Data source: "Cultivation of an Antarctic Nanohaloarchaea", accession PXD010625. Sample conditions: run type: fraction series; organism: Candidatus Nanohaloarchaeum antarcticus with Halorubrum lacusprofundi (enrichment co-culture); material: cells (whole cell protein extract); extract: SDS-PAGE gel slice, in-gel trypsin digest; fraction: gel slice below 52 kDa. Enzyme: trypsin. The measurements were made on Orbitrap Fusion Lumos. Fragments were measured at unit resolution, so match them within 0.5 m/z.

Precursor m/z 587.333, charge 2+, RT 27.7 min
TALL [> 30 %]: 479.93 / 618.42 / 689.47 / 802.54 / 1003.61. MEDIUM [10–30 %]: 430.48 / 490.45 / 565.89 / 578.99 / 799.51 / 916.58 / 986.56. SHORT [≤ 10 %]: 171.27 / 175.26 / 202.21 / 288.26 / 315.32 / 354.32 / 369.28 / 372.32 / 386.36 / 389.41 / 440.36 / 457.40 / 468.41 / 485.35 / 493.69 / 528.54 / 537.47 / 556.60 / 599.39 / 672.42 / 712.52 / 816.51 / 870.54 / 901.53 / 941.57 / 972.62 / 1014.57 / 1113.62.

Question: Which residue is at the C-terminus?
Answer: That is arginine (R).

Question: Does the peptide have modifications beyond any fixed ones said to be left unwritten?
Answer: Negative.

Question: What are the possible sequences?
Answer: AVSNLAQTTLR
Conf.: high

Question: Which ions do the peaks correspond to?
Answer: 171.27: b2 | 175.26: y1 | 288.26: y2 | 354.32: b4-18 | 389.41: y3 | 457.40: a5 | 468.41: b5-17 | 485.35: b5 | 490.45: y4 | 618.42: y5 | 672.42: y6-17 | 689.47: y6 | 802.54: y7 | 916.58: y8 | 986.56: y9-17 | 1003.61: y9

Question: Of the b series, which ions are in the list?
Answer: b2 and b5.